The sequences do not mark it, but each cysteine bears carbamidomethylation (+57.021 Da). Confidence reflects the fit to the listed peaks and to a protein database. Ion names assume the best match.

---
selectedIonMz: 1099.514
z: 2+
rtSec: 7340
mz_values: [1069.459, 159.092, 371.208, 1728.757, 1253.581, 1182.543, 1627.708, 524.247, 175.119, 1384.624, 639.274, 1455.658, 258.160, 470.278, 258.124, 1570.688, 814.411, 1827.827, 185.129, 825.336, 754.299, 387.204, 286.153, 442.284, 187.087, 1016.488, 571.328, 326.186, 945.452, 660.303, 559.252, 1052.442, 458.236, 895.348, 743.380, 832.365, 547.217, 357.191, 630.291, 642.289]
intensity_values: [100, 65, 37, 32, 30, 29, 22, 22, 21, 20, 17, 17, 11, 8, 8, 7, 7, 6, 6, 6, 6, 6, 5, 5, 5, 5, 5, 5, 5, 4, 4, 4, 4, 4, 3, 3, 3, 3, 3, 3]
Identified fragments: {"y1 +R": 175.119, "y4 +SFD": 524.247, "y5 +D": 639.274, "y6 +D": 754.299, "y7 +A": 825.336, "y9 +PF": 1069.459, "y10 +L": 1182.543, "y11 +A": 1253.581, "y12 +M": 1384.624, "y13 +A": 1455.658, "y14 +D": 1570.688, "y15 +G": 1627.708, "y16 +T": 1728.757, "y17 +V": 1827.827, "b2 +LA": 185.129, "b3 +W": 371.208, "b4 +V": 470.278, "b5 +T": 571.328, "b7 +GD": 743.380, "b8 +A": 814.411, "b9 +M": 945.452, "b10 +A": 1016.488, "y9-NH3": 1052.442, "a4": 442.284, "internal-AW": 258.124, "internal-WV-CO": 258.160, "internal-WV": 286.153, "internal-AWV": 357.191, "internal-WVT": 387.204, "imm(W)": 159.092}
Potential peptides:
1. LAWVTGDAMALPFADDSFDR, probability 0.99
Modified residues: none
Elemental formula: C99H144N24O31S
Matched intensity: 93%
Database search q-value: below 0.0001
Protein match: Ubiquinone/menaquinone biosynthesis C-methyltransferase UbiE (ubiE, A1BAN1)
Protein's organism: Paracoccus denitrificans
Precursor neutral mass: 2197.013 Da

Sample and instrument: Species: Paracoccus denitrificans PD1222. Recorded for this sample: strain: PD1222; material: cells; time: mid-exponential phase; extract: SDS lysate, tryptic peptides (SP3). Proteins were proteolysed with trypsin. Tandem mass spectra were obtained on Q Exactive.